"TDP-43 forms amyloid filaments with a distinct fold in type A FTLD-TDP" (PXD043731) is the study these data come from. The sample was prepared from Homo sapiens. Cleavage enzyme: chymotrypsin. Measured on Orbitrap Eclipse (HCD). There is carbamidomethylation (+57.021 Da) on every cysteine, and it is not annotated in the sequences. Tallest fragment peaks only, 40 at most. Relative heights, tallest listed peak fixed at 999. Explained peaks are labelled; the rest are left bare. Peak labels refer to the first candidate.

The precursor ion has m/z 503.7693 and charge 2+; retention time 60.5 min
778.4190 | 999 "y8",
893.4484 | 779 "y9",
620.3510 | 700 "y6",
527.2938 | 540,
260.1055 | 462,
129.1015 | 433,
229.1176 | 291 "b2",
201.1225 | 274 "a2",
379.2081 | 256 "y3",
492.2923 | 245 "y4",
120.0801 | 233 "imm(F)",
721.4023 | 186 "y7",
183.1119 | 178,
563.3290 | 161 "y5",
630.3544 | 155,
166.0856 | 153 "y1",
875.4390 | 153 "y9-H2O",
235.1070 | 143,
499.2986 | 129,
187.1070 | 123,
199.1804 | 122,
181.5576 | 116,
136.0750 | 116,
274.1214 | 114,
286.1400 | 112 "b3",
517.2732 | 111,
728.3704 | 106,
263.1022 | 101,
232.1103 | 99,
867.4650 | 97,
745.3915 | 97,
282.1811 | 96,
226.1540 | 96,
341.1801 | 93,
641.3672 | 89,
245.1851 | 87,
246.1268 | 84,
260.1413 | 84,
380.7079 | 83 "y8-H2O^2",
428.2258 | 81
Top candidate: LDGTGALGRF - very strong
PTMs: none | Molecular formula: C44H71N13O14 | Theoretical neutral mass: 1005.5243 Da | Precursor error: -0.3 ppm | Backbone bonds with an ion: 8 of 9 | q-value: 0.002 | From protein: Membrane-associated phosphatidylinositol transfer protein 2 (PITPNM2, Q9BZ72) | Position in protein: 706-715 | Taxon: Homo sapiens | Observed mass: 1005.524 Da